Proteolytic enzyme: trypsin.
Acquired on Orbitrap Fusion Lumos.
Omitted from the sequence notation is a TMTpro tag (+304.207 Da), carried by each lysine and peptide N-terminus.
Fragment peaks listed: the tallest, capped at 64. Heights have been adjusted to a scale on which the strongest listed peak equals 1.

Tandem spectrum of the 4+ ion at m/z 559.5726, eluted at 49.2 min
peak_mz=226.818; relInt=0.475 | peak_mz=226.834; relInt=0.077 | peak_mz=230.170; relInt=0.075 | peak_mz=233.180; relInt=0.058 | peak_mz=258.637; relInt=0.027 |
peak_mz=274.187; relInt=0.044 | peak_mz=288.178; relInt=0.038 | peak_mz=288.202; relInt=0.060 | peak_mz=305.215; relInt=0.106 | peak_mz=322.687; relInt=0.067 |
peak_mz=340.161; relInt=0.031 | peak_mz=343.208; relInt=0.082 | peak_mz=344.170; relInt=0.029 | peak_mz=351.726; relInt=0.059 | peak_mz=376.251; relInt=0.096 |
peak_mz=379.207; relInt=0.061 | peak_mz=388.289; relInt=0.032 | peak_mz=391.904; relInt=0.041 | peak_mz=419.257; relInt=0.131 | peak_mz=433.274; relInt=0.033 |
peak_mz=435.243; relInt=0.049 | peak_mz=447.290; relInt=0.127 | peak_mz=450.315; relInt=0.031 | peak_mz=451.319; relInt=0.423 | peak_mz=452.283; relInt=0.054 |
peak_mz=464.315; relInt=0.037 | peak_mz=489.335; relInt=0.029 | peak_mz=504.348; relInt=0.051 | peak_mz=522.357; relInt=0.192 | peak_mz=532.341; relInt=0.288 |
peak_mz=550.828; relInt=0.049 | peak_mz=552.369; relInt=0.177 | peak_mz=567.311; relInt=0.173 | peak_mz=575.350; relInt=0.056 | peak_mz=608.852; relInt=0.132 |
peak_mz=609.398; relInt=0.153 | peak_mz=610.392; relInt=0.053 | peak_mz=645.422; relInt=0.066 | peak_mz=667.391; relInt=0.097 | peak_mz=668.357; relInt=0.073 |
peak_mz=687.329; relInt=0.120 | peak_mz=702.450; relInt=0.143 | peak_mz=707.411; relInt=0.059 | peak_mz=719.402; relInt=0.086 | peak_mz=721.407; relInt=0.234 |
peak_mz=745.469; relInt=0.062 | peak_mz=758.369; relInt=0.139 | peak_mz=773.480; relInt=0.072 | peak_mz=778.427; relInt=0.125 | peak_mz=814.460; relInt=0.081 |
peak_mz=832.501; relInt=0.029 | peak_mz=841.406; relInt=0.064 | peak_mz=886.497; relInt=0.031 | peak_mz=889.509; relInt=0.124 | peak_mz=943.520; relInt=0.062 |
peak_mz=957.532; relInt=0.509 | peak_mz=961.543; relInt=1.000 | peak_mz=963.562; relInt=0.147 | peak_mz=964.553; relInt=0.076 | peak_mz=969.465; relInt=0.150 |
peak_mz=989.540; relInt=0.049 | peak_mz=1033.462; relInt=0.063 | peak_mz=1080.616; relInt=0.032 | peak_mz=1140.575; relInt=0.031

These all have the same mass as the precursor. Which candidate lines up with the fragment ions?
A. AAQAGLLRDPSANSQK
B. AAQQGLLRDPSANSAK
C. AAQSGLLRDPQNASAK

The answer is C. Matches among the b and y ions: 4 for A, 7 for B and 9 for C.

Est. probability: 0.99
Peak annotations:
- 305.22: intact tag
- 340.16: int. PQN
- 376.25: b_1
- 447.29: b_2
- 451.32: y_1
- 504.35: y_2-H2O
- 522.36: y_2
- 575.35: b_3
- 608.85: b_9++
- 719.40: b_5
- 721.41: b_11++
- 778.43: b_12++
Likely co-fragmented peptide: NIIGAM(ox)AGNHGFR, charge 3, m/z 559.97; its peaks: y_3 379.21, b_2 532.34, b_3 645.42, y_6 687.33, b_4 702.45, y_7 758.37, b_5 773.48, y_10 1033.46